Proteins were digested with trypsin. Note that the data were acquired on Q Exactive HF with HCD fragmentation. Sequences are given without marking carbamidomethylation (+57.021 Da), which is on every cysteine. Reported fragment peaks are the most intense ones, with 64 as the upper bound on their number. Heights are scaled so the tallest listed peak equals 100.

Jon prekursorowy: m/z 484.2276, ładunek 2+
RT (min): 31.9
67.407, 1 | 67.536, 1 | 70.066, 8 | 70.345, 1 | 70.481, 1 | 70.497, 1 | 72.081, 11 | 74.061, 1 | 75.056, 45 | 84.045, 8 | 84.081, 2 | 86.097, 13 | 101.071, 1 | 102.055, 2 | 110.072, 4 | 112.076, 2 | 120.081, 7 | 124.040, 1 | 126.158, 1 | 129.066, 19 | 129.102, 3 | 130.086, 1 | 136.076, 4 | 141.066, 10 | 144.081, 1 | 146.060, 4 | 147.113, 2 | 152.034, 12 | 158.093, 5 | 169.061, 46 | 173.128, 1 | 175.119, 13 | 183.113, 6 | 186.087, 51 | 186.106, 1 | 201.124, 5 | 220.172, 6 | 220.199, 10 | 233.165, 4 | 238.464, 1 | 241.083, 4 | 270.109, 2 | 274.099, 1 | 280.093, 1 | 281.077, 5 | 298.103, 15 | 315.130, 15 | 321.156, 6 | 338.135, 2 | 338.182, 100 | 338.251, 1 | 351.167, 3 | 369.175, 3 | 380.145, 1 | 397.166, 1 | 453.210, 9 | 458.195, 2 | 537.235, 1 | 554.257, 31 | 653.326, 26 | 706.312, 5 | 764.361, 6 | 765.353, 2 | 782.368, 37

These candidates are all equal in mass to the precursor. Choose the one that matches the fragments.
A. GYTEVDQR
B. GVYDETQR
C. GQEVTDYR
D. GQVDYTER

C = GQEVTDYR. Per candidate, the matched b and y ions number 1 for A, 1 for B, 8 for C and 3 for D.

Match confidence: very strong, 99%
Fragment ions: immonium V 72.081, immonium T 74.061, immonium E-H2O 84.045, immonium Q 101.071, immonium E 102.055, immonium Y 136.076, a2 158.093, b2-NH3 169.061, internal VT-CO 173.128, y1 175.119, internal VT-H2O 183.113, b2 186.087, internal VT 201.124, b3-NH3 298.103, b3 315.130, y2-NH3 321.156, y2 338.182, internal TDY 380.145, y3 453.210, y4-NH3 537.235, y4 554.257, y5 653.326, y6-H2O 764.361, y6 782.368